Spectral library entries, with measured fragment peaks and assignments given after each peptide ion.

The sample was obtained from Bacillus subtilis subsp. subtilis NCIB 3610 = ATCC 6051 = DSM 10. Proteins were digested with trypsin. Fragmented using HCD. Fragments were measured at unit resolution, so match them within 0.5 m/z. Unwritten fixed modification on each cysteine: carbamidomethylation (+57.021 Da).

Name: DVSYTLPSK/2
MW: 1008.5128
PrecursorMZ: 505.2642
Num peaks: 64
203.14 1
214.44 2
215.14 29 b(2)+
216.08 5
223.17 16
228.09 2
232.19 4
233.15 1
234.18 12 y(2)+
240.11 6
241.12 2
244.14 2
247.21 2
251.08 8
256.17 1
258.05 1
278.15 3
284.24 7 b(3)-H2O+
295.19 2
302.13 6 b(3)+
313.20 9 y(3)-H2O+
314.17 1
316.21 1
324.22 1
331.17 100 y(3)+
332.19 12
334.12 14
335.08 2
352.09 14
360.17 2
388.47 1
389.46 9
404.12 2
419.15 4
426.20 1
444.26 14 y(4)+
445.16 2 y(4)+ M+1
447.13 7 b(4)-H2O+
448.10 1 b(4)-H2O+ M+1
452.71 2
465.09 2 b(4)+
487.56 3
496.58 3
527.20 2
545.24 21 y(5)+
546.26 4 y(5)+ M+1
548.18 2
551.14 3
552.20 3
652.14 4
653.16 8
667.20 3
690.31 1
708.31 12 y(6)+
709.33 4 y(6)+ M+1
724.29 12
725.29 3
751.25 2
752.31 5
777.27 5
778.35 2
795.40 95 y(7)+
796.46 27 y(7)+ M+1
904.40 1
How sure: 99%

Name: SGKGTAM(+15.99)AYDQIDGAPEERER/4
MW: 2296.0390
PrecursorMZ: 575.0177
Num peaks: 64
202.06 72
215.07 14
216.07 13
217.05 14
228.12 16
240.18 21
243.19 15
244.21 15
257.13 16
258.11 31
259.04 14
260.14 28
275.13 31
286.23 12
288.02 20
293.42 14
316.12 31
325.28 15 b(7)++
331.11 14
333.06 47
334.13 13
347.15 12
348.10 14
357.14 14
359.18 13
373.98 12
386.20 17
400.15 28
404.12 15
408.24 22
428.23 19
429.23 16
444.09 33
461.23 13
472.47 80 y(12)+++ or y(8)++
474.75 14
496.77 12
502.17 17 b(6)+
505.13 50
515.13 16
517.67 15
529.84 58 y(9)++
531.14 15
534.66 15
540.17 13
543.13 14
545.09 15
557.29 71
558.25 21
566.11 60
567.05 14
586.40 28 y(10)++
618.27 46
641.76 19
649.28 13 b(7)+
650.35 20 y(11)++
689.23 100
707.90 37 y(12)++
720.27 19 b(8)+
789.43 13 y(13)++
800.24 24
817.30 47
824.94 13 y(14)++
948.41 45
How sure: 99%

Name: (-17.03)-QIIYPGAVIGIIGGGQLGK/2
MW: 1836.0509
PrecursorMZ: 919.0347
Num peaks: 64
215.12 23
217.09 13
226.15 38
227.14 13
243.14 25
245.16 22
269.93 11
279.14 14
297.23 38
300.13 11 y(3)-NH3+
310.20 18 a(3)+
317.20 14 y(3)+
325.19 73
338.22 50 b(3)+
339.06 13
342.07 15
343.21 13
344.19 20
371.19 13
389.21 18
410.20 14
426.92 17
438.22 28
439.33 14
442.13 27
470.22 13
471.16 12
473.16 15 a(4)+
488.23 11
489.23 12
495.14 21
496.91 13
501.03 30 b(4)+
508.24 12
533.32 11
559.23 20 y(6)+
568.59 18
616.33 51 y(7)+
617.31 11 y(7)+ M+1
655.20 22 b(6)+
660.53 13
665.29 12
668.97 84 y(15)++
726.23 22 b(7)+
729.38 55 y(8)+
736.26 12
750.16 16
750.81 20
842.46 20 y(9)+
854.22 13
855.39 100
867.36 34
899.49 59 y(10)+
900.54 21 y(10)+ M+1
980.43 16
1009.55 25
1012.64 77 y(11)+
1013.74 15 y(11)+ M+1
1080.50 19
1081.63 26
1082.69 11
1111.64 34 y(12)+
1152.49 42
1153.40 25
How sure: 99%

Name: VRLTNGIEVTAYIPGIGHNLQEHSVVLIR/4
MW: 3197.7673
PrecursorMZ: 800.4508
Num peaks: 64
201.14 3
228.18 6
285.18 4
288.17 3 y(2)+
316.12 4
332.10 5
333.12 4
334.10 6
336.09 3
356.26 3
401.28 4 y(3)+
402.26 4
428.10 3
429.16 7
434.17 3
442.25 4
462.22 3
492.00 4
500.23 4 y(4)+
519.28 3
520.06 3
533.51 13
542.26 6
559.30 3
560.31 3
569.16 11
576.29 5
577.96 3
584.35 3
590.57 26 y(16)+++
623.04 3
628.18 4
641.33 5 b(6)+
686.33 5 y(6)+
687.29 4
723.44 7
751.72 8 y(13)++
754.32 6 b(7)+
782.29 3
783.27 4
823.35 8 y(7)+
824.43 4 y(7)+ M+1
837.06 5
876.71 10 y(16)-NH3++
883.44 11 b(8)+
885.35 100 y(16)++
942.17 6
952.22 3
982.42 3 b(9)+
1008.42 6
1009.51 9
1010.52 7
1011.49 5
1023.46 5
1058.51 6 y(19)++
1059.41 5
1079.47 4
1080.49 9 y(9)+
1081.51 8 y(9)+ M+1
1082.60 5
1083.84 3
1154.65 8 b(11)+
1155.66 6 b(11)+ M+1
1193.67 3 y(10)+
How sure: 99%